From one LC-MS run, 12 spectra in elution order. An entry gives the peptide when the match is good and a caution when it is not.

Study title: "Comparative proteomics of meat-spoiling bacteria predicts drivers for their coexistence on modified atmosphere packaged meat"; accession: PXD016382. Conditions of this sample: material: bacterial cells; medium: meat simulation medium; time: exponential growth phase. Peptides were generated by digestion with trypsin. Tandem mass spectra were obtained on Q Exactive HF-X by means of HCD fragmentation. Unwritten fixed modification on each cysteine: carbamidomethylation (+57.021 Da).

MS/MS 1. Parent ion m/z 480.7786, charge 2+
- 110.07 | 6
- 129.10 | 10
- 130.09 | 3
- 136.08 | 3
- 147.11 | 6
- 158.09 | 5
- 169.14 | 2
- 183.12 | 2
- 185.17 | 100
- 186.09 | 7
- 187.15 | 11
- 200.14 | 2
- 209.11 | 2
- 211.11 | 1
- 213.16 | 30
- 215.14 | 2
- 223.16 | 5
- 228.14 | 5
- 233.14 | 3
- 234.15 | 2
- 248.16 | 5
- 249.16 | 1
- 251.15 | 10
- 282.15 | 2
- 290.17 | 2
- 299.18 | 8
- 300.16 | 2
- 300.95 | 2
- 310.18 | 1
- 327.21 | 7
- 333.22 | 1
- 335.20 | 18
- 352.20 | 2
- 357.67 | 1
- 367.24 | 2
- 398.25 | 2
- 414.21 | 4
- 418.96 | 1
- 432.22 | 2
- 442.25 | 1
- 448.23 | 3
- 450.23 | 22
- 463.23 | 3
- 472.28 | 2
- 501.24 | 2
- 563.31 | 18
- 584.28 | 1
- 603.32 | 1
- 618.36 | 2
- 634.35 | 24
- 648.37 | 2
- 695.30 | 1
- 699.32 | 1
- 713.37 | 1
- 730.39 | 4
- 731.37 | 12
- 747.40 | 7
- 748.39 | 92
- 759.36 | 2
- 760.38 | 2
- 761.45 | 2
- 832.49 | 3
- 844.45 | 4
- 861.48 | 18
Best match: VLNAIDSTK
Estimated confidence: 99%
Could also be: none
Identified fragments: a(2)+ = 185.17; y(7)+ = 748.39; b(2)+ = 213.16; y(6)+ = 634.35; y(4)+ = 450.23; y(8)+ = 861.48; y(5)+ = 563.31; y(3)+ = 335.20; y(7)-NH3+ = 731.37; y(1)-H2O+ = 129.10; int. LNA = 299.18; int. NA = 186.09; b(3)+ = 327.21; y(1)+ = 147.11; int. LN = 228.14; y(2)+ = 248.16; int. NA-CO = 158.09; y(7)-H2O+ = 730.39; y(8)-NH3+ = 844.45; int. NAID = 414.21; y(1)-NH3+ = 130.09; y(4)-H2O+ = 432.22; int. LN-CO = 200.14; b(4)+ = 398.25; int. AID = 300.16; b(3)-NH3+ = 310.18

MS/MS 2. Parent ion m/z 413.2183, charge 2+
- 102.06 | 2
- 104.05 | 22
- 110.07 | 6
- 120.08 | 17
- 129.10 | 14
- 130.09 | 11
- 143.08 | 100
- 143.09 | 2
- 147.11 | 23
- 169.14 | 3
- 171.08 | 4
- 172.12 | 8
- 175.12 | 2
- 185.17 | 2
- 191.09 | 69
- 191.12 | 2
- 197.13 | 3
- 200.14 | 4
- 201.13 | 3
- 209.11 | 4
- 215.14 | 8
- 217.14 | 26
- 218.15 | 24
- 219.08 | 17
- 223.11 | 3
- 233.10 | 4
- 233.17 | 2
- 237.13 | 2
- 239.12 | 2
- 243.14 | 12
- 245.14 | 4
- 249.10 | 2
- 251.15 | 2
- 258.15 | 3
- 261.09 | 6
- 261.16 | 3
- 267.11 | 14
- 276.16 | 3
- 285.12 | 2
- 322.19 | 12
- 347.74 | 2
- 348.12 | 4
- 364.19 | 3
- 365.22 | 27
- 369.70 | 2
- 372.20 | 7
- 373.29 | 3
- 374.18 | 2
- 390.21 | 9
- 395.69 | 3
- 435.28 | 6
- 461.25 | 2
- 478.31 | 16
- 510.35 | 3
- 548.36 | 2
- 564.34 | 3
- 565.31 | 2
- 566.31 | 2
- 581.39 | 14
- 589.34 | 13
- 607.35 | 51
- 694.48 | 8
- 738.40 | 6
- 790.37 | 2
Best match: SMEIFAK
Estimated confidence: 99%
Could also be: none
Identified fragments: a(2)+ = 191.09; y(5)+ = 607.35; y(3)+ = 365.22; y(2)+ = 218.15; y(1)+ = 147.11; Imm-M = 104.05; Imm-F = 120.08; b(2)+ = 219.08; y(4)+ = 478.31; y(1)-H2O+ = 129.10; y(5)-H2O+ = 589.34; int. EI = 243.14; y(1)-NH3+ = 130.09; int. EIF = 390.21; int. EI-CO = 215.14; int. EIF-H2O = 372.20; y(6)+ = 738.40; int. ME = 261.09; int. ME-CO = 233.10; y(2)-H2O+ = 200.14; b(3)+ = 348.12; int. IF = 261.16; y(2)-NH3+ = 201.13; int. EIFA = 461.25; Imm-E = 102.06; int. IF-CO = 233.17; y(6)++ = 369.70; int. MEI = 374.18

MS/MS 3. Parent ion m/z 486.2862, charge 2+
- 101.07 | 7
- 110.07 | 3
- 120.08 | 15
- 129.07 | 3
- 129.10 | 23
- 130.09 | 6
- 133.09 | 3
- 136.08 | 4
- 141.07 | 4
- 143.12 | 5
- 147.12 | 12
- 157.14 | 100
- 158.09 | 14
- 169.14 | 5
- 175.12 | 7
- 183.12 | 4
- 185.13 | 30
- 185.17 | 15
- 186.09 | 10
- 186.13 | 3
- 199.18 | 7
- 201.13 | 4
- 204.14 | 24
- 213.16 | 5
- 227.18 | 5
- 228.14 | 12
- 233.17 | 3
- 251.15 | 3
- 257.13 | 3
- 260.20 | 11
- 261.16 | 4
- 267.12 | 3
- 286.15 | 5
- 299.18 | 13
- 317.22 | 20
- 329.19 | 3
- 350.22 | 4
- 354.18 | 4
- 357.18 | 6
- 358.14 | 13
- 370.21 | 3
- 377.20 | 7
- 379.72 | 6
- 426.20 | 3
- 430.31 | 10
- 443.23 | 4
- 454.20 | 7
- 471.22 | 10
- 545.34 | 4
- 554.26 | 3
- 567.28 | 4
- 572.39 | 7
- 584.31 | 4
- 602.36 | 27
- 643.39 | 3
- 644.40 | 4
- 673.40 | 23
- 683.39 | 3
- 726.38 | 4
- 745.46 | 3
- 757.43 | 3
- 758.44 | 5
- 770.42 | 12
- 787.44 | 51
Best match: ALNAGDIIGK
Estimated confidence: 99%
Could also be: none
Identified fragments: a(2)+ = 157.14; y(8)+ = 787.44; b(2)+ = 185.13; y(6)+ = 602.36; y(2)+ = 204.14; y(7)+ = 673.40; y(1)-H2O+ = 129.10; y(3)+ = 317.22; int. NA-CO = 158.09; b(3)+ = 299.18; int. NAGD = 358.14; y(8)-NH3+ = 770.42; int. LN = 228.14; y(1)+ = 147.12; y(4)+ = 430.31; int. NA = 186.09; int. AG-CO = 101.07; int. II-CO = 199.18; y(1)-NH3+ = 130.09; int. AGDI = 357.18; int. II = 227.18; int. GDI = 286.15; y(5)+ = 545.34; int. AG = 129.07; y(2)-H2O+ = 186.13; b(4)+ = 370.21

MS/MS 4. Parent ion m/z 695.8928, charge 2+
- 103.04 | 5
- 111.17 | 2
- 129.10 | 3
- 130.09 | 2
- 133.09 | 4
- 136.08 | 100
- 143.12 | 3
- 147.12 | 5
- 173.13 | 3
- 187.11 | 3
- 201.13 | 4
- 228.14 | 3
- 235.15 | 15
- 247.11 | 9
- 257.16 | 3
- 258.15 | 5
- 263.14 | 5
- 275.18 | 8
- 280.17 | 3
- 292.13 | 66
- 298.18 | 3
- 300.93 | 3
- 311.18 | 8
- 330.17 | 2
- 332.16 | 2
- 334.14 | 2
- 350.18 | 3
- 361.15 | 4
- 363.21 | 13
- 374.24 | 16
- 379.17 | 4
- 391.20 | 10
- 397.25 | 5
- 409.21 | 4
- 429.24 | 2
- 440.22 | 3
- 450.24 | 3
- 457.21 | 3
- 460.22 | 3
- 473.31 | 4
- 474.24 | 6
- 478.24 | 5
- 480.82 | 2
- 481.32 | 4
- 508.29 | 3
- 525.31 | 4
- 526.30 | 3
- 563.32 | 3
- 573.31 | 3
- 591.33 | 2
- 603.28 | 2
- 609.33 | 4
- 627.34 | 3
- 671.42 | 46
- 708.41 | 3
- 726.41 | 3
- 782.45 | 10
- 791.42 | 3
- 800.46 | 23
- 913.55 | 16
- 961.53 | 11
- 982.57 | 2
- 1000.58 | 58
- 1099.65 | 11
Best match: GAYVSIEPTVVQK
Estimated confidence: 99%
Could also be: none
Identified fragments: Imm-Y = 136.08; b(3)+ = 292.13; y(9)+ = 1000.58; y(6)+ = 671.42; y(7)+ = 800.46; y(3)+ = 374.24; y(8)+ = 913.55; int. YV-CO = 235.15; a(4)+ = 363.21; y(10)+ = 1099.65; y(7)-H2O+ = 782.45; b(4)+ = 391.20; y(2)+ = 275.18; y(2)-NH3+ = 258.15; int. YV = 263.14; y(1)+ = 147.12; b(5)+ = 478.24; int. PTVV = 397.25; y(4)+ = 473.31; int. SI = 201.13; int. PTVVQ = 525.31; y(2)-H2O+ = 257.16; int. PTV = 298.18; int. VS = 187.11; int. VQ = 228.14; int. SI-CO = 173.13; y(1)-H2O+ = 129.10; int. PTV-H2O = 280.17; b(5)-H2O+ = 460.22; b(6)-H2O+ = 573.31; a(5)+ = 450.24; int. YVS = 350.18; int. VSIE = 429.24; int. SIE = 330.17; int. YVS-H2O = 332.16; y(1)-NH3+ = 130.09; b(6)+ = 591.33; y(9)-H2O+ = 982.57

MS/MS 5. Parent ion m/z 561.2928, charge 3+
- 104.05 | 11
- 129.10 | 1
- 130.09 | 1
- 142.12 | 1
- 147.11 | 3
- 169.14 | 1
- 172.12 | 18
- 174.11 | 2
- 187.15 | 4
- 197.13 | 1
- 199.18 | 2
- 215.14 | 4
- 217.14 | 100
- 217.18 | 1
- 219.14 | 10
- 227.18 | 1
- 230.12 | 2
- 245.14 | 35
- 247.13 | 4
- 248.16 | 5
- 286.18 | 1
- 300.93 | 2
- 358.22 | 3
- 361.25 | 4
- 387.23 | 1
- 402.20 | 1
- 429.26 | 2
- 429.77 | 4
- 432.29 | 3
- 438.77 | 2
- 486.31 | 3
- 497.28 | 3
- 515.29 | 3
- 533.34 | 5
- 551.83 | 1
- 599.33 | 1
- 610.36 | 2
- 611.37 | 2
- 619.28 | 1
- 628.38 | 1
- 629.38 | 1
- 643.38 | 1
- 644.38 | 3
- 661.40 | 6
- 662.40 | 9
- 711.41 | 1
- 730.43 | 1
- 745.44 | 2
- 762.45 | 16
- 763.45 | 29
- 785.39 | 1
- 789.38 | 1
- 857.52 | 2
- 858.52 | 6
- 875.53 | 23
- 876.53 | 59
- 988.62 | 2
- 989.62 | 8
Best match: LTEIGHELGLADEER
Estimated confidence: 60%
Could also be: anything else, probability 40%
Identified fragments: a(2)+ = 187.15; b(2)+ = 215.14; b(2)-H2O+ = 197.13; y(7)+ = 789.38; y(5)+ = 619.28

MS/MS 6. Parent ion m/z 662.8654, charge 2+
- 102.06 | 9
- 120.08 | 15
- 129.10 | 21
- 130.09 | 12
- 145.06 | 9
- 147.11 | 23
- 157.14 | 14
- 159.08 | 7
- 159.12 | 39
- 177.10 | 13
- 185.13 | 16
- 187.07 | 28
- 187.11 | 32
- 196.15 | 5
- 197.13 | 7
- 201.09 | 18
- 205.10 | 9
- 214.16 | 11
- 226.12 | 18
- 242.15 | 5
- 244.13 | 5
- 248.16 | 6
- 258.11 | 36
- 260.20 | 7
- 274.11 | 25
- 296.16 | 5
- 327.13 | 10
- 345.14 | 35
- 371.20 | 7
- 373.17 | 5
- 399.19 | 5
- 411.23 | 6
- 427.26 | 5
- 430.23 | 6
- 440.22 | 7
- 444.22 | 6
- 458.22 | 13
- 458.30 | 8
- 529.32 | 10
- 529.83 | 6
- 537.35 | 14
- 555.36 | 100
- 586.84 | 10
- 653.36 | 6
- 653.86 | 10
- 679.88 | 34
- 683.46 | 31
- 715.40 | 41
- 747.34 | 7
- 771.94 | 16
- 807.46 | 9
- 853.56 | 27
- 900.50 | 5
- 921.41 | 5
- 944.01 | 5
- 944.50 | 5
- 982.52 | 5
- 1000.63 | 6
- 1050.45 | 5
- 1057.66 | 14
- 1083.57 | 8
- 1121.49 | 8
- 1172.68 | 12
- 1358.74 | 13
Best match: QLTDTIELYTK
Estimated confidence: 90%
Could also be: none
Identified fragments: y(1)+ = 147.11; y(1)-H2O+ = 129.10; y(1)-NH3+ = 130.09; a(2)+ = 214.16; precursor-H2O++ = 653.86; Imm-E = 102.06; y(9)+ = 1083.57; b(4)-H2O+ = 440.22; y(5)+ = 653.36; y(2)+ = 248.16; y(3)+ = 411.23; b(2)+ = 242.15; y(8)+ = 982.52
Apparently also in the isolation window: VSGEALAGEDGFGIKPPTIK [z=3] - b(2)+ = 187.11; b(3)+ = 244.13; y(2)+ = 260.20; b(4)+ = 373.17; b(5)+ = 444.22; y(5)+ = 555.36; y(6)+ = 683.46; y(8)+ = 853.56; y(9)+ = 1000.63; y(10)+ = 1057.66; y(11)+ = 1172.68; y(13)+ = 1358.74

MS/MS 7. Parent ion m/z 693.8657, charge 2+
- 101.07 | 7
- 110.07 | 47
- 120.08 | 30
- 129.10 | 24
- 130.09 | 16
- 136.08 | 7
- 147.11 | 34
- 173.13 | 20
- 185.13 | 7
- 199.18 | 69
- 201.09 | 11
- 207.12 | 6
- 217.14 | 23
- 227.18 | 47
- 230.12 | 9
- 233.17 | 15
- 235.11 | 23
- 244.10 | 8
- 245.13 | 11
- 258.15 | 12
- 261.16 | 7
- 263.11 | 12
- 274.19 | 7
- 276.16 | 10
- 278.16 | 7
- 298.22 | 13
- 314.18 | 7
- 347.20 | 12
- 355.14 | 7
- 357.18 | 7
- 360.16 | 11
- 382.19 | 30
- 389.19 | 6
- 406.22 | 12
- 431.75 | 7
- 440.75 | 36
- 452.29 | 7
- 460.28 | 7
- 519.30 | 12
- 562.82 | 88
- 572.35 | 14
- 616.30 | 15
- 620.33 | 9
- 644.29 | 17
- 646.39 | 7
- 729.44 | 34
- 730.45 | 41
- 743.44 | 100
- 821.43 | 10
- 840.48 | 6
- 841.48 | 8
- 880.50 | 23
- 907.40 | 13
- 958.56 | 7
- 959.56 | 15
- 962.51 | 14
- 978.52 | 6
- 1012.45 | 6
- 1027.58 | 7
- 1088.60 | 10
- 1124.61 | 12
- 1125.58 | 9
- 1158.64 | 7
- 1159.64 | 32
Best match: FDPFHPSVLAEK
Estimated confidence: 99%
Could also be: none
Identified fragments: y(7)+ = 743.44; y(10)++ = 562.82; Imm-H = 110.07; y(8)++ = 440.75; y(1)+ = 147.11; Imm-F = 120.08; int. PFH = 382.19; y(1)-H2O+ = 129.10; a(2)+ = 235.11; y(8)+ = 880.50; int. PF-CO = 217.14; b(5)+ = 644.29; y(1)-NH3+ = 130.09; a(5)+ = 616.30; y(3)+ = 347.20; b(2)+ = 263.11; y(2)-H2O+ = 258.15; int. AE = 201.09; b(3)+ = 360.16; int. PF = 245.13; y(2)+ = 276.16; y(11)++ = 620.33; int. LA = 185.13; y(4)+ = 460.28; y(6)+ = 646.39; y(8)-H2O++ = 431.75; int. LAE = 314.18; y(9)+ = 1027.58
Apparently also in the isolation window: ILAETQPLIQMK [z=2] - b(2)+ = 227.18; y(2)+ = 278.16; b(3)+ = 298.22; y(3)+ = 406.22; y(6)+ = 729.44; y(8)+ = 958.56; y(10)+ = 1158.64

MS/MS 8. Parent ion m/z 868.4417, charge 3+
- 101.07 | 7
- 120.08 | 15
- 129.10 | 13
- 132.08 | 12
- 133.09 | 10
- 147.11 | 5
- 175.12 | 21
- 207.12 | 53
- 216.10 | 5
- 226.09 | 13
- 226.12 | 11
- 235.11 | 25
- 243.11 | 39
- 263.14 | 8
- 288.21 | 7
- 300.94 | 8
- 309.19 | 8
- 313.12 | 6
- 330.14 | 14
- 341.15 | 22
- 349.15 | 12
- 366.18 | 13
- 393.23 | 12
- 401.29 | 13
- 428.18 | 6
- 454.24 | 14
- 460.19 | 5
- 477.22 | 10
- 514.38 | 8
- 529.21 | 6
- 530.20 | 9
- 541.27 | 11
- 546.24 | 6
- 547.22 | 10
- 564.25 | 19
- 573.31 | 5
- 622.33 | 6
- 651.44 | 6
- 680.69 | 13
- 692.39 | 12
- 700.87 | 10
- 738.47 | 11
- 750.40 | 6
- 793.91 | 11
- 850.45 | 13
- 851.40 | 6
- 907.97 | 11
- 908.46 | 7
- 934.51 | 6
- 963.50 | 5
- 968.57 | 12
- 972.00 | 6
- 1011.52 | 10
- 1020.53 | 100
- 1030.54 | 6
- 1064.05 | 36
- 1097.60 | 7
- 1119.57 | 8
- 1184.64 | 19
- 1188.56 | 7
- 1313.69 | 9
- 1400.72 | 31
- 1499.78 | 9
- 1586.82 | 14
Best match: SFNQSPQDLSVSESETESHLLIR
Estimated confidence: 90%
Could also be: none
Identified fragments: y(18)++ = 1020.53; a(2)+ = 207.12; int. NQ = 243.11; y(19)++ = 1064.05; y(12)+ = 1400.72; b(2)+ = 235.11; int. PQD = 341.15; y(1)+ = 175.12; b(5)+ = 564.25; y(10)+ = 1184.64; Imm-F = 120.08; int. NQS = 330.14; y(14)+ = 1586.82; int. PQDL = 454.24; y(15)++ = 850.45; y(3)+ = 401.29; b(3)+ = 349.15; y(8)+ = 968.57; y(16)++ = 907.97; y(6)+ = 738.47; y(14)++ = 793.91; int. PQDLS = 541.27; int. PQ = 226.12; b(4)+ = 477.22; y(12)++ = 700.87; b(5)-NH3+ = 547.22; y(18)-H2O++ = 1011.52; y(11)+ = 1313.69; y(13)+ = 1499.78; y(4)+ = 514.38; y(20)-NH3++ = 1119.57; y(2)+ = 288.21; y(9)+ = 1097.60; Imm-Q = 101.07; y(17)++ = 972.00; y(5)+ = 651.44; b(5)-H2O+ = 546.24; y(13)++ = 750.40; int. QS = 216.10; y(17)-NH3++ = 963.50; b(4)-NH3+ = 460.19

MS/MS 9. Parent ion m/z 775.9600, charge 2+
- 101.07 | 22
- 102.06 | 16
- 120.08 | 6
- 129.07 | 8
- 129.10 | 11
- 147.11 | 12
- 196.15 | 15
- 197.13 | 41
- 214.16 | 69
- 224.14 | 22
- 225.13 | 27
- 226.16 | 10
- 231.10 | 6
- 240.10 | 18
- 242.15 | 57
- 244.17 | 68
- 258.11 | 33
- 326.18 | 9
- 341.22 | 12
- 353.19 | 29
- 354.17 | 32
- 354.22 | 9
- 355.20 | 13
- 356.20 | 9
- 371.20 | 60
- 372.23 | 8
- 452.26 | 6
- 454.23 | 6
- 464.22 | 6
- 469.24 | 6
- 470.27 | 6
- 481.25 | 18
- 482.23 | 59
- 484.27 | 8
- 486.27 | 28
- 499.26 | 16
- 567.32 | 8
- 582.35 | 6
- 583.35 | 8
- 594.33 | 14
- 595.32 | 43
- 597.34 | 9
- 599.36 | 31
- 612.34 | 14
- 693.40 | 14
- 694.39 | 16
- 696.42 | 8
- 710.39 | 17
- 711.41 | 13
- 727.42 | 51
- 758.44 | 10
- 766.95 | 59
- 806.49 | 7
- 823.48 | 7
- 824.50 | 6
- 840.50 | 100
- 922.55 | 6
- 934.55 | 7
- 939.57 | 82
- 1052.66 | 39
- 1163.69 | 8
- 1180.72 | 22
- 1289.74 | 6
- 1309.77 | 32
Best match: QLEQLVIQLNQPK
Estimated confidence: 99%
Could also be: none
Identified fragments: y(7)+ = 840.50; y(8)+ = 939.57; a(2)+ = 214.16; y(2)+ = 244.17; b(3)+ = 371.20; b(4)-NH3+ = 482.23; precursor-H2O++ = 766.95; b(2)+ = 242.15; y(6)+ = 727.42; b(5)-NH3+ = 595.32; y(9)+ = 1052.66; int. EQ = 258.11; y(11)+ = 1309.77; b(3)-NH3+ = 354.17; y(5)+ = 599.36; b(3)-H2O+ = 353.19; y(4)+ = 486.27; b(2)-NH3+ = 225.13; y(10)+ = 1180.72; a(1)+ = 101.07; b(2)-H2O+ = 224.14; int. EQ-H2O = 240.10; b(4)-H2O+ = 481.25; y(6)-NH3+ = 710.39; b(6)-NH3+ = 694.39; Imm-E = 102.06; b(4)+ = 499.26; b(5)-H2O+ = 594.33; b(5)+ = 612.34; b(6)-H2O+ = 693.40; b(6)+ = 711.41; y(3)-NH3+ = 355.20; int. QLV = 341.22; y(1)+ = 147.11; y(1)-H2O+ = 129.10; y(2)-H2O+ = 226.16; int. QLN = 356.20; y(3)-H2O+ = 354.22; y(10)-NH3+ = 1163.69; y(3)+ = 372.23; b(7)-H2O+ = 806.49; b(8)-H2O+ = 934.55; y(7)-NH3+ = 823.48; y(8)-NH3+ = 922.55; b(7)+ = 824.50; b(11)-H2O+ = 1289.74; int. EQLV = 470.27; y(10)-NH3++ = 582.35

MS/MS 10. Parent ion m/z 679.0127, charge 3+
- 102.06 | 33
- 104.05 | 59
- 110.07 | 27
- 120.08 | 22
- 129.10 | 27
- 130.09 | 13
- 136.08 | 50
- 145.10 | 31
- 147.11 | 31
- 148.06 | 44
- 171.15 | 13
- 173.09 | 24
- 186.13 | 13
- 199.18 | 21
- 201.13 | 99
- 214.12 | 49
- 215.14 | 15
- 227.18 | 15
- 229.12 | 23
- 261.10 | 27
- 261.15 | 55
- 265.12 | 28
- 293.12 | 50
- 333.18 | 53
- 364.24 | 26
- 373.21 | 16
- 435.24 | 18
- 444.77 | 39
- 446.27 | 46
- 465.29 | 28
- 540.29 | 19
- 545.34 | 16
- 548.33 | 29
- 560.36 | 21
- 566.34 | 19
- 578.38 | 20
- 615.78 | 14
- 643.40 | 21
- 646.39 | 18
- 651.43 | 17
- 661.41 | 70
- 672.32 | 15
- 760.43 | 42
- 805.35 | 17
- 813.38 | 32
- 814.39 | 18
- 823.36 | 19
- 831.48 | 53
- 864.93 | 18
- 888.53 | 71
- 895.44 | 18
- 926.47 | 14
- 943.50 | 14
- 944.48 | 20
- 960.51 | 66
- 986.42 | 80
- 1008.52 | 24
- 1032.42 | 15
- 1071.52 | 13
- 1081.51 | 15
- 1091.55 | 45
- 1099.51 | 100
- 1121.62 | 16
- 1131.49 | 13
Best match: TANGTIGSEIMEANTVIGEK
Estimated confidence: 90%
Could also be: none
Identified fragments: y(9)+ = 960.51; Imm-M = 104.05; y(3)+ = 333.18; y(4)+ = 446.27; y(10)+ = 1091.55; y(7)+ = 760.43; Imm-E = 102.06; b(9)-H2O+ = 813.38; y(1)+ = 147.11; a(2)+ = 145.10; y(1)-H2O+ = 129.10; b(2)+ = 173.09; b(10)+ = 944.48; b(6)-H2O+ = 540.29; y(6)+ = 646.39; y(5)+ = 545.34; b(10)-H2O+ = 926.47; y(1)-NH3+ = 130.09

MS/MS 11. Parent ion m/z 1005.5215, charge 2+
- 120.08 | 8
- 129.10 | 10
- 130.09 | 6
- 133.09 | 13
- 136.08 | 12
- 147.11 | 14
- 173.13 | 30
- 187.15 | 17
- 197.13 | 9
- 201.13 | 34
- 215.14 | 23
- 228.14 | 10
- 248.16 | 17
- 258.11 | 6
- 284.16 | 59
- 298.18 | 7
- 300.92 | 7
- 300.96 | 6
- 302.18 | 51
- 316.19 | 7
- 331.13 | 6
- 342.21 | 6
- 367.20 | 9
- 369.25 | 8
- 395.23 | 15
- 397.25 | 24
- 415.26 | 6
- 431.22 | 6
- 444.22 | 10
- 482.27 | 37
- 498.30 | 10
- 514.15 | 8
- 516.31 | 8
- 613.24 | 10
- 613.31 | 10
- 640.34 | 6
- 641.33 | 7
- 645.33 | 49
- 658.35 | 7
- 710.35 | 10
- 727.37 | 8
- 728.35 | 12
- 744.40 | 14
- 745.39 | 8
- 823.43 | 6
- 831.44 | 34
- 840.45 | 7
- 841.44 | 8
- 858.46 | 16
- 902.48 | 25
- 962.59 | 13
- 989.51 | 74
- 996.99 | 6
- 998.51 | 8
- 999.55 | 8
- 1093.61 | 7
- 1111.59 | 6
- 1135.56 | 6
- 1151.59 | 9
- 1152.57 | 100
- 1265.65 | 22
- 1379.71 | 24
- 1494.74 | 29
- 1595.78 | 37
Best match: SLTLTDNLYSASVYSFTK
Estimated confidence: 99%
Could also be: none
Identified fragments: y(10)+ = 1152.57; y(9)+ = 989.51; b(3)-H2O+ = 284.16; b(3)+ = 302.18; y(5)+ = 645.33; y(4)+ = 482.27; y(14)+ = 1595.78; b(2)+ = 201.13; y(7)+ = 831.44; a(2)+ = 173.13; y(13)+ = 1494.74; y(8)+ = 902.48; y(12)+ = 1379.71; b(4)-H2O+ = 397.25; int. LT = 215.14; y(11)+ = 1265.65; y(2)+ = 248.16; int. LT-CO = 187.15; b(8)+ = 858.46; y(3)+ = 395.23; y(6)+ = 744.40; y(1)+ = 147.11; Imm-Y = 136.08; b(7)-NH3+ = 728.35; int. LTDN = 444.22; int. NL = 228.14; b(5)-H2O+ = 498.30; y(1)-H2O+ = 129.10; int. LT-H2O = 197.13; b(7)-H2O+ = 727.37; b(5)+ = 516.31; b(8)-NH3+ = 841.44; Imm-F = 120.08; b(8)-H2O+ = 840.45; int. TLT-H2O = 298.18; int. TLT = 316.19; y(1)-NH3+ = 130.09; int. TLTD = 431.22; b(4)+ = 415.26; int. TDN = 331.13

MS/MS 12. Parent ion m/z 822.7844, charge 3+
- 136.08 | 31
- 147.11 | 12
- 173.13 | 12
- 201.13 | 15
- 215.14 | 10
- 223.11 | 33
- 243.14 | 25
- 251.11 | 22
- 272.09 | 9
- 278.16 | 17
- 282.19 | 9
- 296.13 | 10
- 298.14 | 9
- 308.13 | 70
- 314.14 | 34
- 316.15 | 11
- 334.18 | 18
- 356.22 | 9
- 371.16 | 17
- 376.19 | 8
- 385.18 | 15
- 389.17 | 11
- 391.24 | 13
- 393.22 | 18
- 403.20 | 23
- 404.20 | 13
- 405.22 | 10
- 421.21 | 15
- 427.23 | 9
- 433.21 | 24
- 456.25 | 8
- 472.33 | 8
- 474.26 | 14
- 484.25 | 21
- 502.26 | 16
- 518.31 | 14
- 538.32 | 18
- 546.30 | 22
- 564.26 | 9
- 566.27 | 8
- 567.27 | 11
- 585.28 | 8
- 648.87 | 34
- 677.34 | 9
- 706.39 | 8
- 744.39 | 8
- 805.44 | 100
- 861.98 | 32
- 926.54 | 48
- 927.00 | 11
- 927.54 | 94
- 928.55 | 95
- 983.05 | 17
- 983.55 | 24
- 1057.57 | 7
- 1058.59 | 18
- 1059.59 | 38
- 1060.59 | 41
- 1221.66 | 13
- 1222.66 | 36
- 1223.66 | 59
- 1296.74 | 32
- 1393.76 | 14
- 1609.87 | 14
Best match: LSDSVLELPTDPSFFDKLTTIK
Estimated confidence: 90%
Could also be: none
Identified fragments: y(14)++ = 805.44; int. PTD = 314.14; y(11)++ = 648.87; y(15)++ = 861.98; y(11)+ = 1296.74; y(17)++ iso1 = 983.55; b(5)-H2O+ = 484.25; y(17)++ = 983.05; b(5)+ = 502.26; b(4)-H2O+ = 385.18; b(2)+ = 201.13; y(14)+ = 1609.87; y(12)-H2O+ = 1393.76; a(5)+ = 474.26; y(1)+ = 147.11; a(2)+ = 173.13; int. SDSV = 389.17; b(3)+ = 316.15; int. PTD-H2O = 296.13; b(3)-H2O+ = 298.14; int. LPTD = 427.23; int. LEL = 356.22; y(12)++ = 706.39; b(7)+ = 744.39